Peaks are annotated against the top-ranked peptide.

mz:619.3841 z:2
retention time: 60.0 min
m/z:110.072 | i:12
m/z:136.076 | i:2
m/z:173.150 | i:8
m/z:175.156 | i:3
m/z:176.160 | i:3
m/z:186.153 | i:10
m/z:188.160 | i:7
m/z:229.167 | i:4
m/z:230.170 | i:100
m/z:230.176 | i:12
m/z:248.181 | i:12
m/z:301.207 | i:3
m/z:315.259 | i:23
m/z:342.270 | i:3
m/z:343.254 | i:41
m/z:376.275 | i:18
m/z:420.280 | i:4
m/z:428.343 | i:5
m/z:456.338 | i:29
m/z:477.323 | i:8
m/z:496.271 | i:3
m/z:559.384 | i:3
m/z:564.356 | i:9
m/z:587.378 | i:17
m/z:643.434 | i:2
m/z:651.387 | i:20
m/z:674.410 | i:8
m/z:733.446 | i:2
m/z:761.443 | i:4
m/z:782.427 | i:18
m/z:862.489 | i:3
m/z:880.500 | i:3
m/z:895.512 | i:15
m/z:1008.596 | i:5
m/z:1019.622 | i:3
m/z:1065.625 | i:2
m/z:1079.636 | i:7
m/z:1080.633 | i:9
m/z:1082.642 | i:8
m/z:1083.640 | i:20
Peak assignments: 376.275: y1 +K(tmt), 477.323: y2 +T, 564.356: y3 +S, 651.387: y4 +S, 782.427: y5 +M, 895.512: y6 +L, 343.254: b1 +(tmt)-L, 456.338: b2 +L, 587.378: b3 +M, 674.410: b4 +S, 761.443: b5 +S, 862.489: b6 +T, 315.259: a1, 428.343: a2, 559.384: a3, 733.446: a5, 230.170: whole tag
Rank 1: (tmt)-LLMSSTK(tmt), very strong, 99%
Modified residues: a TMT 6/10/11-plex tag on the N-terminus and a TMT 6/10/11-plex tag on K7 | Formula: C49[13C]8H102N10[15N]2O15S | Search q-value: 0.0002 | Source protein: Exosome complex component RRP46 (EXOSC5, Q9NQT4) | Residues: 192-198 | Species: Homo sapiens | Stretches of unproven order: none

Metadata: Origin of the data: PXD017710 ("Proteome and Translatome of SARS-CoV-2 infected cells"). Taxon: Homo sapiens. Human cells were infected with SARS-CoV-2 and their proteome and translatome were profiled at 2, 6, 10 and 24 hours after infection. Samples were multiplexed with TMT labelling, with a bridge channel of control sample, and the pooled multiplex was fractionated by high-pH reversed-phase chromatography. Sample conditions: run type: fraction series; material: cells; fraction: 8. Proteins were cut into peptides with trypsin. Tandem mass spectra were obtained on Q Exactive HF by means of HCD fragmentation.